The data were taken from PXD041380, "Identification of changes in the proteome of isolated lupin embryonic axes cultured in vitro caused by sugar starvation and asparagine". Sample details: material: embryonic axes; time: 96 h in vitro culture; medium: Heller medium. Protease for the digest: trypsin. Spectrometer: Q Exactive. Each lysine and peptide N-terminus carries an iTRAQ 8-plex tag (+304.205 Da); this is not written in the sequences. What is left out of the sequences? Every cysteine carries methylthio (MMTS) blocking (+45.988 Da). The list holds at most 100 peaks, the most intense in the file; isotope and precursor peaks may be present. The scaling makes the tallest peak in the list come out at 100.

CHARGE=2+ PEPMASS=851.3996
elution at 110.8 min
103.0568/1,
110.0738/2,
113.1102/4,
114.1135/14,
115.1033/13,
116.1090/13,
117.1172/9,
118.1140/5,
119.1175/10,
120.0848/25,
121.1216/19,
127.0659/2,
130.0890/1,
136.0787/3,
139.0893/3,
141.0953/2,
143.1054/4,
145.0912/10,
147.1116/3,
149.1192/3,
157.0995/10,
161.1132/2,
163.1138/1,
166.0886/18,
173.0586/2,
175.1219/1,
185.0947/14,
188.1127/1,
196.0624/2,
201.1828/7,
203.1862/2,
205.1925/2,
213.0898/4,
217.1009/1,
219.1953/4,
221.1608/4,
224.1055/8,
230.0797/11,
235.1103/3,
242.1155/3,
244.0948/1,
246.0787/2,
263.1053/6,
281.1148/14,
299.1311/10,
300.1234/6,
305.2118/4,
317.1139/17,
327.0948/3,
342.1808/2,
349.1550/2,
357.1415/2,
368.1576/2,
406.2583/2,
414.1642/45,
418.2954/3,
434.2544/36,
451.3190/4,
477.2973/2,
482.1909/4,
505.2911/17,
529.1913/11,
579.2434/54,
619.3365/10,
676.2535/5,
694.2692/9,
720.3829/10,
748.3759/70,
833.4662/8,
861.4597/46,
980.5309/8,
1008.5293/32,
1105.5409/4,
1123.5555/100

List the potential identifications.
#1 EAGGEIFDPSGGDF (0.99)

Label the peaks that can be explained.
{"166.0886": "y1+", "281.1148": "y2+", "482.1909": "y5+", "579.2434": "y6+", "694.2692": "y7+", "434.2544": "b1+", "505.2911": "b2+", "619.3365": "b4+", "748.3759": "b5+", "861.4597": "b6+", "1008.5293": "b7+", "1123.5555": "b8+", "263.1053": "y2-H2O+", "676.2535": "y7-H2O+", "1105.5409": "b8-H2O+", "406.2583": "a1+", "477.2973": "a2+", "720.3829": "a5+", "833.4662": "a6+", "980.5309": "a7+", "242.1155": "internal PSG", "244.0948": "internal GGE", "357.1415": "internal DPSG", "414.1642": "internal PSGGD", "305.2118": "cleaved tag", "113.1102": "reporter", "114.1135": "reporter", "115.1033": "reporter", "116.1090": "reporter", "117.1172": "reporter", "118.1140": "reporter", "119.1175": "reporter", "121.1216": "reporter"}

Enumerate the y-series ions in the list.
y1, y2, y5, y6 and y7.

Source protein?
Inositol-1-monophosphatase (Lalb_Chr20g0119321, A0A6A4NXR5, Lupinus albus), residues 232 to 245.

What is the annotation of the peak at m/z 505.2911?
m/z 505.2911 is b2+: the first 2 residues (EA), charge 1+.